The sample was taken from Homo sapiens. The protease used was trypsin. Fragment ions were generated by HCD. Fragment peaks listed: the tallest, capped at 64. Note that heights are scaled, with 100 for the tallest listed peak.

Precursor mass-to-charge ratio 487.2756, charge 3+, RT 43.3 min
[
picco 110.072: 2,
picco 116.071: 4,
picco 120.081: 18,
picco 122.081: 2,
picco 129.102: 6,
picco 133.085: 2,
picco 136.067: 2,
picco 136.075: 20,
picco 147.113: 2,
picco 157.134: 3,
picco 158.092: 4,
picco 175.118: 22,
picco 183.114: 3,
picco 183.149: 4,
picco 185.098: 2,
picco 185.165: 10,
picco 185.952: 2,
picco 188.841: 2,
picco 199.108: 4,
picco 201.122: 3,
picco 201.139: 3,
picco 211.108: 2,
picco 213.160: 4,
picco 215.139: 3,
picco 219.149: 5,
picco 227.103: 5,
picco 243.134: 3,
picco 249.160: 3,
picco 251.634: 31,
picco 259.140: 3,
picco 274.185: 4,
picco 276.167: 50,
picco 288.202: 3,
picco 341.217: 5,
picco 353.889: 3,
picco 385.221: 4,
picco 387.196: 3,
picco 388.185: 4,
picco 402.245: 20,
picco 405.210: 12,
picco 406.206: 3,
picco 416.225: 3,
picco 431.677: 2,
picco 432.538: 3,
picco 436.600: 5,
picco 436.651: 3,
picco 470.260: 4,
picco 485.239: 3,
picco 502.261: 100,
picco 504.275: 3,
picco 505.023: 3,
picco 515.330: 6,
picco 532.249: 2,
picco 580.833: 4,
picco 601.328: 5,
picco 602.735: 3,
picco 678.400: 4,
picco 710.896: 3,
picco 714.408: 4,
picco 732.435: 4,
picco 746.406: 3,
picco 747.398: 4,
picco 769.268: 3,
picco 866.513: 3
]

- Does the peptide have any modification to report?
  None.

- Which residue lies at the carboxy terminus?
  R = arginine.

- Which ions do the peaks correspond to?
  175.118 -> y1+ | 276.167 -> y2+ | 405.210 -> y3+ | 502.261 -> y4+ | 251.634 -> y4++ | 601.328 -> y5+ | 714.408 -> y6+ | 213.160 -> b2+ | 341.217 -> b3+ | 504.275 -> b4+ | 746.406 -> b6+ | 158.092 -> y1-NH3+ | 259.140 -> y2-NH3+ | 387.196 -> y3-H2O+ | 388.185 -> y3-NH3+ | 485.239 -> y4-NH3+ | 470.260 -> y8-NH3++ | 185.165 -> a2+ | 199.108 -> int PE-CO | 215.139 -> int LE-CO | 227.103 -> int PE | 243.134 -> int LE | 136.075 -> Imm-Y

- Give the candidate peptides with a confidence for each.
  LVQYLEIVPETR (confidence 99%)

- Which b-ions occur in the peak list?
  b2, b3, b4 and b6.

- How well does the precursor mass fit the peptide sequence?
  Compared with the calculated m/z (487.2767), the error amounts to -2.2 ppm.

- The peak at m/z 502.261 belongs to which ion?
  The signal at m/z 502.261 corresponds to y4+, namely the last 4 residues (PETR), charge 1+.

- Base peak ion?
  The signal at m/z 502.261 corresponds to y4+, namely the last 4 residues (PETR), charge 1+.